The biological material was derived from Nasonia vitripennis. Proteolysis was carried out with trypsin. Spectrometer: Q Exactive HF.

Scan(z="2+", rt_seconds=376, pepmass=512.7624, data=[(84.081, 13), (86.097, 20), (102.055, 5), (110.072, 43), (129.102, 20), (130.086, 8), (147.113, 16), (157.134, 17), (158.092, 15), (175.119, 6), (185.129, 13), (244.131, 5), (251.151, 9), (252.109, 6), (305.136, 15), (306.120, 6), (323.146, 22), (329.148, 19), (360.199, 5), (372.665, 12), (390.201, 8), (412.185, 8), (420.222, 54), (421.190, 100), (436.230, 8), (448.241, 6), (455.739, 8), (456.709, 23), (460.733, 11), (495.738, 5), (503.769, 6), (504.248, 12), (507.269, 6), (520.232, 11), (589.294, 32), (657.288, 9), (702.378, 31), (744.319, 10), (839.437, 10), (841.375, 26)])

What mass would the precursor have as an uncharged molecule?
From (m/z − 1.00728) × 2 we get 1023.510 Da.

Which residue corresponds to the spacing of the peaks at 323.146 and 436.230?
Observed 113.084, residue mass 113.084, matched to leucine or isoleucine (L/I).

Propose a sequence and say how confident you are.
NAHLAQNEK (99%)

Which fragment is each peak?
147.11  y1
390.20  y3
589.29  y5
702.38  y6
839.44  y7
420.22  y7++
455.74  y8++
323.15  b3
436.23  b4
507.27  b5
129.10  y1-H2O
130.09  y1-NH3
305.14  b3-H2O
306.12  b3-NH3
158.09  a2
504.25  precursor-NH3++
157.13  int(LA-CO)
185.13  int(LA)
251.15  int(HL)
84.08  imm(K-NH3)
86.10  imm(L/I)
102.06  imm(E)
110.07  imm(H)